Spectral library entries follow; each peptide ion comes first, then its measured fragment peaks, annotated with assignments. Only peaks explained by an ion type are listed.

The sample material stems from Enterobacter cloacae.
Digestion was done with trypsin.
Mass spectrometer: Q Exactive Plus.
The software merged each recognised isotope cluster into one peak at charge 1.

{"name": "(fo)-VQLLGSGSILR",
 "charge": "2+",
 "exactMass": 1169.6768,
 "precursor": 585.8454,
 "ions": [[84.045, 1079, "imm Q-NH3"], [86.097, 4192, "imm L/I"], [100.076, 289, "a1"], [101.072, 1472, "imm Q"], [128.071, 396, "b1"], [143.118, 451, "internal-LG-CO"], [171.113, 313, "internal-LG"], [175.120, 1307, "y1"], [228.135, 755, "a2"], [238.119, 518, "b2-H2O"], [256.130, 9863, "b2"], [341.219, 793, "a3"], [369.214, 4023, "b3"], [482.298, 378, "b4"], [545.342, 941, "y5"], [632.373, 1168, "y6"], [671.380, 336, "y7-H2O"], [689.396, 10000, "y7"], [802.479, 4294, "y8"], [915.564, 1392, "y9"]]}
Assignment confidence: 90%